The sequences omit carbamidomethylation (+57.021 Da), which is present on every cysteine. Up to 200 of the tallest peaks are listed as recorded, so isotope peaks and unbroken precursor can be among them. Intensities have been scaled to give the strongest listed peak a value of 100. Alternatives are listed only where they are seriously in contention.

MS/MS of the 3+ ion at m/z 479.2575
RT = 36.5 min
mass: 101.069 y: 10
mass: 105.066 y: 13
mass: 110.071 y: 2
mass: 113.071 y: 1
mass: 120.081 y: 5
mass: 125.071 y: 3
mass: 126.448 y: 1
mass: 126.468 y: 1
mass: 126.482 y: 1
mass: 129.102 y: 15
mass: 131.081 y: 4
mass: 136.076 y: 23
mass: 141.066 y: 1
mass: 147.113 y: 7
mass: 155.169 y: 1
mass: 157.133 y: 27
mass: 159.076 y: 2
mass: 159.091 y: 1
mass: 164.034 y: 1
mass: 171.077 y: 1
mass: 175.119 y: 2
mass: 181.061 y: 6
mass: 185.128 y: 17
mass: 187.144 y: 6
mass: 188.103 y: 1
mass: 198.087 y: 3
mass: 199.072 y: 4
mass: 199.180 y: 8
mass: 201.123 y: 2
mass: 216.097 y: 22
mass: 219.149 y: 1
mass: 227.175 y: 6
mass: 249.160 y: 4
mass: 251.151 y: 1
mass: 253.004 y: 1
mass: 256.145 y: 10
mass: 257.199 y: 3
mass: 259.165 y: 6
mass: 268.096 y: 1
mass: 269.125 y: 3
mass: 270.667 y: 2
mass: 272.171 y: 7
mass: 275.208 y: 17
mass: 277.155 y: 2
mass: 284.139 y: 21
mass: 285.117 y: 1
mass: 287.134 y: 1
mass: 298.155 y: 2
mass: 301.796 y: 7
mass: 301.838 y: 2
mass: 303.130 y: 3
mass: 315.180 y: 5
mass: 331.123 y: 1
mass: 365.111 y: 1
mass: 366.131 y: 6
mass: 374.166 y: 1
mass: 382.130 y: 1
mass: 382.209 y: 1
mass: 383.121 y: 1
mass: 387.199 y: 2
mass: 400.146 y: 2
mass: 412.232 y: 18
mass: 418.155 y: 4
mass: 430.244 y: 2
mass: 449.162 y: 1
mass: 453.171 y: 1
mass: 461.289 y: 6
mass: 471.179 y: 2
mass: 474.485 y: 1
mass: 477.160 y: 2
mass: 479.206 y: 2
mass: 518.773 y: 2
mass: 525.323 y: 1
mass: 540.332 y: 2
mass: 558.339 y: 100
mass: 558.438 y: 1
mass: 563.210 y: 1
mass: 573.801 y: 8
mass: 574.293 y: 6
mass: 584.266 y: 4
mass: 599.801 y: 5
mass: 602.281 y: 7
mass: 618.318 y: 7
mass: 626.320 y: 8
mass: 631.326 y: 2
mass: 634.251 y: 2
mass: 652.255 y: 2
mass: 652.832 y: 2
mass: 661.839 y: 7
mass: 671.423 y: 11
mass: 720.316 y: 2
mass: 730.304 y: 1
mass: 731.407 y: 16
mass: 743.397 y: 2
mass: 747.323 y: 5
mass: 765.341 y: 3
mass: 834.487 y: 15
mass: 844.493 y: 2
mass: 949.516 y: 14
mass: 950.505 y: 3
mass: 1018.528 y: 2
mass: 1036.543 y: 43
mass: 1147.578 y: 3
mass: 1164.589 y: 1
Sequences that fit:
  IASQSDYLPWKK (very high)
Modified residues: none | Elemental formula: C67H102N16O19 | Bonds covered: 11 of 11 | Protein match: U-box domain-containing protein (SMACR_04077, A0A8S8ZK50) | Position in protein: 623-634 | Measured neutral mass: 1434.751 Da | Stretches of unproven order: none
Assignments: [(101.07, "imm(Q)"), (129.10, "y1-H2O"), (131.08, "internal-AS-CO"), (136.08, "imm(Y)"), (141.07, "internal-AS-H2O"), (147.11, "y1"), (157.13, "a2"), (159.08, "internal-AS"), (159.09, "imm(W)"), (185.13, "b2"), (188.10, "internal-SQ-CO"), (198.09, "internal-SQ-H2O"), (216.10, "internal-SQ"), (249.16, "internal-YL-CO"), (256.15, "internal-PW-CO"), (257.20, "y2-H2O"), (269.13, "internal-ASQ-H2O"), (275.21, "y2"), (277.16, "internal-YL"), (284.14, "internal-PW"), (285.12, "internal-SQS-H2O"), (287.13, "internal-ASQ"), (303.13, "internal-SQS"), (315.18, "internal-WK"), (331.12, "internal-QSD"), (366.13, "internal-SDY"), (374.17, "internal-ASQS"), (382.21, "b4-H2O"), (412.23, "internal-PWK"), (418.16, "internal-SQSD"), (461.29, "y3"), (518.77, "y8++"), (540.33, "y4-H2O"), (558.34, "y4"), (573.80, "y9-H2O++"), (574.29, "y9-NH3++"), (584.27, "b6-H2O"), (602.28, "b6"), (626.32, "y10++"), (652.83, "y11-H2O++"), (661.84, "y11++"), (671.42, "y5"), (747.32, "b7-H2O"), (765.34, "b7"), (834.49, "y6"), (949.52, "y7"), (1018.53, "y8-H2O"), (1036.54, "y8"), (1147.58, "y9-NH3"), (1164.59, "y9")]

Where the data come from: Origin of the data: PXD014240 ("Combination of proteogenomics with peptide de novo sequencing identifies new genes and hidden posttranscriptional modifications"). In terms of species, the sample is from Sordaria macrospora. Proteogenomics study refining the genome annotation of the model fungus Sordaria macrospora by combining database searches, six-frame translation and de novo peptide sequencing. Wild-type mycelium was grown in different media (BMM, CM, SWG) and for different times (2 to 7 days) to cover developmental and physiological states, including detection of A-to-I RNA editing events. Conditions of this sample: strain: R19027 (wild type); genotype: wild type; genome: PRJNA391581; material: mycelium; time: 7 days; medium: BMM liquid medium; method: trypsin digestion, pH 8. Protease for the digest: trypsin.